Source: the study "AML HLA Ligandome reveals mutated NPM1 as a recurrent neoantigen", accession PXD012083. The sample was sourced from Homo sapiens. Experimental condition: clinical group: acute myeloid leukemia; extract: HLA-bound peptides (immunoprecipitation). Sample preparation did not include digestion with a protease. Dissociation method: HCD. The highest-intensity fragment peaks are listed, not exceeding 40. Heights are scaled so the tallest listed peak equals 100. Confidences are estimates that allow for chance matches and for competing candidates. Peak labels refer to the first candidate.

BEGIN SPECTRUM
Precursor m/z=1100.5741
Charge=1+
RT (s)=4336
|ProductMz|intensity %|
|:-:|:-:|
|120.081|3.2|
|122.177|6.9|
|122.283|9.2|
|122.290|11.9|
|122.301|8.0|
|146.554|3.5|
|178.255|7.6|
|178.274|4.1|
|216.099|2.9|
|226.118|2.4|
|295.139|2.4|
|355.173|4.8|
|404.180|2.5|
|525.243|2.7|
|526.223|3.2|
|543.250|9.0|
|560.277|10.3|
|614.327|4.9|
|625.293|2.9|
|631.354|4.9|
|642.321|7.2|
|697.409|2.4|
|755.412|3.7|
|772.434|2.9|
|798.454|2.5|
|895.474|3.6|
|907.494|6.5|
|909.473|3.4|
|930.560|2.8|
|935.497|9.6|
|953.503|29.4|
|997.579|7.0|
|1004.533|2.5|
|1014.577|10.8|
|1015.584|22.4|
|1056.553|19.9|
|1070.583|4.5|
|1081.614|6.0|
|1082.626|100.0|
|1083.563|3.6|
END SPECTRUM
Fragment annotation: 697.409 -> y5; 798.454 -> y6 +T; 404.180 -> b4; 560.277 -> b5 +R; 772.434 -> b7 +VL; 935.497 -> b8 +Y; 895.474 -> y7-NH3; 543.250 -> b5-NH3; 642.321 -> b6-NH3; 755.412 -> b7-NH3; 120.081 -> F immonium
Candidate: STNTRVLYF
How sure: firm
Mods: none; Elemental formula: C50H77N13O15; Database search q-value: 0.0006; Species: Homo sapiens; Measured neutral mass: 1099.567 Da; Residues the ladder does not order: S1-N3, V6-L7